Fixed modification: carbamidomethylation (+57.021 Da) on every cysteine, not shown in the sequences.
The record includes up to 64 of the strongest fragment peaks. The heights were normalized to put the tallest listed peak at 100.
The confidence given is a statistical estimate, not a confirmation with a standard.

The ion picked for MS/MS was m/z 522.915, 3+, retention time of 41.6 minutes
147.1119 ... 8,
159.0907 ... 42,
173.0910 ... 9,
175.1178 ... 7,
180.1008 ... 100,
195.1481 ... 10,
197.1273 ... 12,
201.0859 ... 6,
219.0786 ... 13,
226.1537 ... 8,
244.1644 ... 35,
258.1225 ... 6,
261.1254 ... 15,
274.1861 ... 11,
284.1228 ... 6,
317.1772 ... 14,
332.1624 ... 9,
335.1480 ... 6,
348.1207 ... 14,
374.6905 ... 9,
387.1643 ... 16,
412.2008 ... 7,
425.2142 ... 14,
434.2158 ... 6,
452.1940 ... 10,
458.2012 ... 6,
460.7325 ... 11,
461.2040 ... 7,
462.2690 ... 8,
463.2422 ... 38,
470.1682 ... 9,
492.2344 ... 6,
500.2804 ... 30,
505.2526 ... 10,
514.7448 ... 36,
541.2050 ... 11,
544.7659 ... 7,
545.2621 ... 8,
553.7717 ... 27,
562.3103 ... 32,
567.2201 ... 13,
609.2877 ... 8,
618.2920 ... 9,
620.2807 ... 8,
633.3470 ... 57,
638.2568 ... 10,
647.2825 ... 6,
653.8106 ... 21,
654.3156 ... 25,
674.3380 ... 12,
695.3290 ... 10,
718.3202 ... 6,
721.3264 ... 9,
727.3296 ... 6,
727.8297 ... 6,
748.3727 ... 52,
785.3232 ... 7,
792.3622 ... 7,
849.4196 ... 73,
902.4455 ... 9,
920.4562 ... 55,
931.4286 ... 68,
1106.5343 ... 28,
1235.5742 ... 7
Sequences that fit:
  LM[+15.9949]AEWATDAVCRK (very high)
Modified residues: oxidation on M2
Formula: C66H107N19O21S2
Calculated monoisotopic mass: 1565.7330 Da
Explained intensity: 61%
Cleavages seen: 11 of 12
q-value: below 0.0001
Stretches of unproven order: C11-R12
Interpreted peaks:
y1+: 147.1119
y3+: 463.2422
y4+: 562.3103
y5+: 633.3470
y5++: 317.1772
y6+: 748.3727
y6++: 374.6905
y7+: 849.4196
y7++: 425.2142
y8+: 920.4562
y8++: 460.7325
y9+: 1106.5343
y9++: 553.7717
y10+: 1235.5742
y10++: 618.2920
y11++: 653.8106
y12++: 727.3296
b2+: 261.1254
b3+: 332.1624
b4+: 461.2040
b5+: 647.2825
b6+: 718.3202
y8-H2O+: 902.4455
y9-H2O++: 544.7659
y9-NH3++: 545.2621
y10-H2O++: 609.2877
y12-CH4SO++: 695.3290
b2-CH4SO+: 197.1273
internal-AT: 173.0910
internal-AE: 201.0859
internal-M[+15.9949]A: 219.0786
internal-WA: 258.1225
internal-M[+15.9949]AE: 348.1207
internal-AEW: 387.1643
internal-AEWA: 458.2012
imm(W): 159.0907
y11++ isotope: 654.3156
y12++ isotope: 727.8297

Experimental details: Proteolysis: trypsin. Fragmentation by HCD; spectra measured on Orbitrap Fusion Lumos.